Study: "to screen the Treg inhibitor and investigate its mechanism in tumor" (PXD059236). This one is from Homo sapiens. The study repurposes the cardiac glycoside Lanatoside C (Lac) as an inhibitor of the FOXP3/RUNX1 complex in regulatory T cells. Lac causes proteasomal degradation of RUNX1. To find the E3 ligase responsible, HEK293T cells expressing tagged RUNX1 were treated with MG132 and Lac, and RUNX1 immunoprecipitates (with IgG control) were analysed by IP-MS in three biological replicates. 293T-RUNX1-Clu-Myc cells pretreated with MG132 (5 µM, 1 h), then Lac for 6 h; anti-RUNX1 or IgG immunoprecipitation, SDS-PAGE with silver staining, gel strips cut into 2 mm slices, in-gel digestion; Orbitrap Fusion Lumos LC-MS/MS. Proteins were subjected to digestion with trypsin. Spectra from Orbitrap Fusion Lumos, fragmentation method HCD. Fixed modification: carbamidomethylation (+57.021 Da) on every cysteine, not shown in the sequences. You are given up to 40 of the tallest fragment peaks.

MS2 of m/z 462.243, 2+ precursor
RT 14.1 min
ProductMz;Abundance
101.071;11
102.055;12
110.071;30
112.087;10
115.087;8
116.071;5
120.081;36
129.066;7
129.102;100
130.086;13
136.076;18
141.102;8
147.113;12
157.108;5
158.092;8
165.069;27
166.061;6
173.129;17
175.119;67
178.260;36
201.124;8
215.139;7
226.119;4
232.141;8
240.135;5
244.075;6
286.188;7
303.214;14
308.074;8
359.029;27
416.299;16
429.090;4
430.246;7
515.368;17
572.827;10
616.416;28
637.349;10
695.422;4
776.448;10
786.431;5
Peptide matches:
  M[+15.9949]CTVIKR: 0.99
Chemical formula: C37H70N12O11S2
Calculated monoisotopic mass: 922.4728 Da
Explained intensity: 31%
Cleavages seen: 6 of 6
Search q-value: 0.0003
Order not shown by the fragments: none
Assigned peaks:
112.087  R-NH3 immonium
157.108  y(1)-H2O
158.092  y(1)-NH3
175.119  y(1)
244.075  b(2)-CH4SO
286.188  y(2)-NH3
303.214  y(2)
308.074  b(2)
416.299  y(3)
430.246  p-CH4SO++
515.368  y(4)
616.416  y(5)
776.448  y(6)